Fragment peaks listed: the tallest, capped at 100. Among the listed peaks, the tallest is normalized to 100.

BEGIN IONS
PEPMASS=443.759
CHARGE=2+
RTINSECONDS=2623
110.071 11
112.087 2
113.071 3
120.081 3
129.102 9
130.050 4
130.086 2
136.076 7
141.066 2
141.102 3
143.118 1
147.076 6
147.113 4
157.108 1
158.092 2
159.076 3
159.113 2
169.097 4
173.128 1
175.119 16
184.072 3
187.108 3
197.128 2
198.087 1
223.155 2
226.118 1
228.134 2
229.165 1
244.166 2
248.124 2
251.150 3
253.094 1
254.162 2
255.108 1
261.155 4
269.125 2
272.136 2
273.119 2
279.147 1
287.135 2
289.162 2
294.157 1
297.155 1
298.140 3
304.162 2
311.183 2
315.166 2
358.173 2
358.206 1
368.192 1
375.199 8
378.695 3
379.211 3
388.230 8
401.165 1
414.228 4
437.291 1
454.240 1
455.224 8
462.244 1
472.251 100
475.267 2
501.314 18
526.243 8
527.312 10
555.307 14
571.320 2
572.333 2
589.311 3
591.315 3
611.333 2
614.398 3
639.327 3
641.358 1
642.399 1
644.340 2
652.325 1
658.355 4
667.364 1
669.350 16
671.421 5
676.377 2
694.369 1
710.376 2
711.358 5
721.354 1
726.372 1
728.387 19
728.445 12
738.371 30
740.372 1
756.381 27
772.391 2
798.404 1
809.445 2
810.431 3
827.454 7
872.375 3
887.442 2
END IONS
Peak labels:
175.119 y1 +R
289.162 y2 +N
388.230 y3 +V
501.314 y4 +I
614.398 y5 +I
671.421 y6 +G
728.445 y7 +G
159.076 b2 +GT
273.119 b4 +GG
157.108 y1-18
158.092 y1-17
272.136 y2-17
141.066 b2-18
198.087 b3-18
255.108 b4-18
368.192 b5-18
112.087 Imm-R-17
Matches:
  GTGGIIVNR (very high)
Matched intensity: 16%
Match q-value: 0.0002
Neutral mass: 885.503 Da
Specificity: one end was not made by the enzyme
Order not shown by the fragments: G1-T2

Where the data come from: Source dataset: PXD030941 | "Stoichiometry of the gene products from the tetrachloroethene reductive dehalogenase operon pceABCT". The digestion used trypsin. Instrument for these spectra: Orbitrap Exploris 480.